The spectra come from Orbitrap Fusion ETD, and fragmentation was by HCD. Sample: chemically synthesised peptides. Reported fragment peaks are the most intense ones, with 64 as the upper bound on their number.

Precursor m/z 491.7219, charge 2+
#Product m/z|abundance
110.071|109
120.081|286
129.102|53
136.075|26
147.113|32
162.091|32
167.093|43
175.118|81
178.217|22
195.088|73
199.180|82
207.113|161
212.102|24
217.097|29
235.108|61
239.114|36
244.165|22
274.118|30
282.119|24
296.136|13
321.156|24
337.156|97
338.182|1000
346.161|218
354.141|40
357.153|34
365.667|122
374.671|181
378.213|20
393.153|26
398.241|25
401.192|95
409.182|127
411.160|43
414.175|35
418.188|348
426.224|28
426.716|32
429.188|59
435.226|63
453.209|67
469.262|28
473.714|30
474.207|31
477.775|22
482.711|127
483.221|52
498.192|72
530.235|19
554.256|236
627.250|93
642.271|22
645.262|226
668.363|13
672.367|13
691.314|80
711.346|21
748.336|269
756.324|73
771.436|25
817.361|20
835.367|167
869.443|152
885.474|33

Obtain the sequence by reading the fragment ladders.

Precursor (2+) at m/z 491.7219: neutral mass 981.429 Da.

In the y series, reading runs from the C-terminus and begins at water plus a proton (19.018):
y1 175.118: +156.100 = R
y2 338.182: +163.064 = Y
y3 453.209: +115.027 = D
y4 554.256: +101.047 = T
y5 691.314: +137.058 = H
y6 748.336: +57.022 = G
y7 835.367: +87.031 = S
Gap from the last y ion to MH+: 147.07 = F

The b-ion series, read from the N-terminus, with a start of 1.007 (one proton):
b2 235.108: +234.101 = possibly A + Y, or F + S, or H + P (order not shown)
b4 429.188: +194.080 = possibly G + H (order not shown)
b5 530.235: +101.047 = T
b6 645.262: +115.027 = D
Whole peptide (MH+, less water) minus the last b ion: 319.16 = possibly R + Y (order not shown)

The matching sequence is FSGHTDYR, which has a calculated mass of 981.430 Da.

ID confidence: 0.99
Identified fragments:
175.118 → y1+
338.182 → y2+
453.209 → y3+
554.256 → y4+
691.314 → y5+
346.161 → y5++
748.336 → y6+
374.671 → y6++
835.367 → y7+
418.188 → y7++
235.108 → b2+
429.188 → b4+
530.235 → b5+
645.262 → b6+
321.156 → y2-NH3+
337.156 → y5-H2O++
365.667 → y6-H2O++
817.361 → y7-H2O+
409.182 → y7-H2O++
217.097 → b2-H2O+
274.118 → b3-H2O+
627.250 → b6-H2O+
207.113 → a2+
401.192 → a4+
482.711 → parent-H2O++
167.093 → int. GH-CO
195.088 → int. GH
239.114 → int. HT
282.119 → int. SGH
296.136 → int. GHT
354.141 → int. HTD
411.160 → int. GHTD
110.071 → imm. H
120.081 → imm. F
136.075 → imm. Y
483.221 → parent-H2O++ isotope